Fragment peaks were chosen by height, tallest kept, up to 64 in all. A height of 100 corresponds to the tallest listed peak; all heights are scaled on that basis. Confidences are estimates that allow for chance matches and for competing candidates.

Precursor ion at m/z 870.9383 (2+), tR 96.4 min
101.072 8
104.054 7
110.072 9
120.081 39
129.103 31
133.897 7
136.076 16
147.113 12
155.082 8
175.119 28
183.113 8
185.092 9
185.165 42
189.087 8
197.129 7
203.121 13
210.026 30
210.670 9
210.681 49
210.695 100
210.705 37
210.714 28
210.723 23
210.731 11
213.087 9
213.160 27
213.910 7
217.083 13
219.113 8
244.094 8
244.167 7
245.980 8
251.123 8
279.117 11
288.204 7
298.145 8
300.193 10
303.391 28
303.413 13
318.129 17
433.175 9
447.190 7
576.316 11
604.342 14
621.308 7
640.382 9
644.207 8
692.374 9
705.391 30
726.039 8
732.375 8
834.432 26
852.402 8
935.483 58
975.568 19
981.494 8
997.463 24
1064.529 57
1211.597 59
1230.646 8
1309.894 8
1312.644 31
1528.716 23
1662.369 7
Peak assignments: y1 = 175.119 | y2 = 288.204 | y5 = 604.342 | y6 = 705.391 | y7 = 834.432 | y8 = 935.483 | y9 = 1064.529 | y10 = 1211.597 | y11 = 1312.644 | y13 = 1528.716 | b2 = 213.160 | b3 = 300.193 | a2 = 185.165 | internal SET = 318.129 | imm. F = 120.081
Plausible peptides:
1) VLSETFETETTNTLR (near certain)
Chemical formula: C74H121N19O29
Calculated monoisotopic mass: 1739.8578 Da
Precursor mass error: +2.5 ppm
Explained intensity: 40%
Bond coverage: 11 of 14
Protein: GM01519p (Pld3, Q9VIF2)
Protein positions: 460-474
Taxon: Drosophila melanogaster

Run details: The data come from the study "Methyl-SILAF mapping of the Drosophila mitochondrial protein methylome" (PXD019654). The sample was taken from Drosophila melanogaster. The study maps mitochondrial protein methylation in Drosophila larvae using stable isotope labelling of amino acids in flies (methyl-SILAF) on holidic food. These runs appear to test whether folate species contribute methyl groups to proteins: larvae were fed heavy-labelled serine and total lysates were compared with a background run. The protein sample was treated with trypsin for digestion. Fragmentation technique: HCD.